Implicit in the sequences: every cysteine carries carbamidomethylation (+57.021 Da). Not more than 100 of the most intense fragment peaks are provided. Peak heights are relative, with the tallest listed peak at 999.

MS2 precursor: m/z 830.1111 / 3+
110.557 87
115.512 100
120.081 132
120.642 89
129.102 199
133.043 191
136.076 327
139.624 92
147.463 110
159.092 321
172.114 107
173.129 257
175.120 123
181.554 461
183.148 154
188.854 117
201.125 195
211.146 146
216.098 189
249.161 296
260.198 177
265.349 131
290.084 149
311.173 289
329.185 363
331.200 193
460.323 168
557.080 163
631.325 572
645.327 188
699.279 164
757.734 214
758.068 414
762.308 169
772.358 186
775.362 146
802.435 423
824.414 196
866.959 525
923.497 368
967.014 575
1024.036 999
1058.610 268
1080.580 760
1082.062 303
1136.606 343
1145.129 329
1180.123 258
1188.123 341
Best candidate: ISQLNSLESENSKLNEELSILK
Confidence in the match: 0.90
Elemental formula: C106H182N28O40
Monoisotopic mass: 2487.3068 Da
Matched intensity: 45%
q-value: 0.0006
Neutral mass: 2487.311 Da
Residues the ladder does not order: S9-K13, L14-I20, L21-K22
Marked peaks: {"129.10": "y1-H2O", "173.13": "a2", "201.13": "b2", "216.10": "internal SQ", "260.20": "y2", "311.17": "b3-H2O", "329.19": "b3", "802.44": "y14(2+)", "866.96": "y15(2+)", "923.50": "y16(2+)", "967.01": "y17(2+)", "1024.04": "y18(2+)", "1058.61": "y9", "1080.58": "y19(2+)", "1188.12": "y21(2+)"}

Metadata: Sampled organism(s): Lepeophtheirus salmonis. Recorded for this sample: material: cement (egg string material); time: adult female; extract: SDS-PAGE gel band at 100 kDa. The protein sample was treated with trypsin for digestion. Recorded with HCD fragmentation (instrument: Orbitrap Eclipse).